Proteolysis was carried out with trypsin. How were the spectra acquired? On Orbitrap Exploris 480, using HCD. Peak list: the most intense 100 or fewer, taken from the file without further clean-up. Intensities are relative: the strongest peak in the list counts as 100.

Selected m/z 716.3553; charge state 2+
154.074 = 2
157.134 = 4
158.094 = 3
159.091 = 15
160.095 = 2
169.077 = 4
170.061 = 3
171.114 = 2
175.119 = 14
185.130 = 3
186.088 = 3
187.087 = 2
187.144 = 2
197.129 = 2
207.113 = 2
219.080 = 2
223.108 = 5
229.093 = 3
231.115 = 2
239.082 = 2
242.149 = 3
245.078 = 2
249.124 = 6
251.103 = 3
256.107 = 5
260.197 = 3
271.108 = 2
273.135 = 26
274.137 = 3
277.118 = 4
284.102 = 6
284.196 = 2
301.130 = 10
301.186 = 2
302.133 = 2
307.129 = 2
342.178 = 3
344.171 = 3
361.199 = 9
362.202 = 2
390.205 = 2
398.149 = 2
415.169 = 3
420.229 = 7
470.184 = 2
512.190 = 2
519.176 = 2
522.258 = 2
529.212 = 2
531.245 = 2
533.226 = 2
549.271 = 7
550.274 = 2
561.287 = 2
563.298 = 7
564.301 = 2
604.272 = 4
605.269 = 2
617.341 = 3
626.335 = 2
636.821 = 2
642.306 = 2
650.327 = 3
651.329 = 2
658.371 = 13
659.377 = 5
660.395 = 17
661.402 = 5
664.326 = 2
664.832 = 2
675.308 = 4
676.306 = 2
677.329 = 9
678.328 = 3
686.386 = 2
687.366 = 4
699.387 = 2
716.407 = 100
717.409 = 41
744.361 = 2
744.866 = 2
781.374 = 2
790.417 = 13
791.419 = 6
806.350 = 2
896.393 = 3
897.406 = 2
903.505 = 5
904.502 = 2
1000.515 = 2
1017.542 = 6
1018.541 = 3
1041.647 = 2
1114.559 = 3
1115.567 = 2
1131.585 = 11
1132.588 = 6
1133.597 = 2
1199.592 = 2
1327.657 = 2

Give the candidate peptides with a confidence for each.
1. NWNNLLQEC[Carbamidomethyl]LK [near certain, 99%]

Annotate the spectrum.
273.135 is a2 | 159.091 is Imm-W | 790.417 is y6 | 1131.585 is y9 | 301.130 is b2 | 677.329 is y5 | 420.229 is y3 | 549.271 is y4 | 1132.588 is y9 M+1 | 284.102 is b2-17 | 1017.542 is y8 | 791.419 is y6 M+1 | 903.505 is y7 | 342.178 is internal-NNL | 274.137 is a2 M+1 | 260.197 is y2 | 678.328 is y5 M+1 | 650.327 is y10-18^2 | 1114.559 is y9-17 | 415.169 is b3 | 1018.541 is y8 M+1 | 512.190 is b4-17 | 529.212 is b4 | 904.502 is y7 M+1 | 302.133 is b2 M+1 | 1133.597 is y9 M+2 | 642.306 is b5 | 550.274 is y4 M+1 | 398.149 is b3-17 | 160.095 is Imm-W M+1 | 1115.567 is y9-17 M+1 | 1000.515 is y8-17